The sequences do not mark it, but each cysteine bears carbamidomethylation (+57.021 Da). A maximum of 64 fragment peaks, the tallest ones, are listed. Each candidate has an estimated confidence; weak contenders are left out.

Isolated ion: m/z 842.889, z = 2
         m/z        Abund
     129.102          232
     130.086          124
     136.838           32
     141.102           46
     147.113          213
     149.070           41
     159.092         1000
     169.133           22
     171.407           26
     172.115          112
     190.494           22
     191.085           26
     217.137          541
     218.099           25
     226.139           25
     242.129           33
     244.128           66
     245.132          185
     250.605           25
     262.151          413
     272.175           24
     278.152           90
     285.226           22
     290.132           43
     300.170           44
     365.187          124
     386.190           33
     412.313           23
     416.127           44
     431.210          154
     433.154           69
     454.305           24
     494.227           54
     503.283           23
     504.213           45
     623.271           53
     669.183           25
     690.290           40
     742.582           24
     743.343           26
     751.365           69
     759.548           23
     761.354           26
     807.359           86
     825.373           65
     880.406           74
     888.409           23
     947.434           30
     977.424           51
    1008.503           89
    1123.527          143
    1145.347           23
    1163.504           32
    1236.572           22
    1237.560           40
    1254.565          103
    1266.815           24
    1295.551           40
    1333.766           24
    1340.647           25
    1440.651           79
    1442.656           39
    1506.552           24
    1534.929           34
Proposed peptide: MLWMDKEKEESMK [0.99]
Molecular formula: C72H117N17O23S3; Calculated monoisotopic mass: 1683.7670 Da; Intensity explained: 66%; Stretches of unproven order: M1-L2
Peak annotations: 129.10 y1-H2O, 130.09 y1-NH3, 147.11 y1, 159.09 immonium W, 217.14 a2, 244.13 int DK, 245.13 b2, 272.18 int LW-CO, 278.15 y2, 300.17 int LW, 365.19 y3, 431.21 b3, 433.15 int WMD, 494.23 y4, 504.21 int MDKE, 623.27 y5, 751.37 y6, 880.41 y7, 1008.50 y8, 1123.53 y9, 1254.57 y10, 1440.65 y11

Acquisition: Source species: Homo sapiens. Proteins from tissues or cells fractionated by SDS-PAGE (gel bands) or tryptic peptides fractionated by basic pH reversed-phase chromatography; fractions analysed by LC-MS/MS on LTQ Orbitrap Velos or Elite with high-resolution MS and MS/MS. Proteins were digested with trypsin. The fragmentation method was HCD.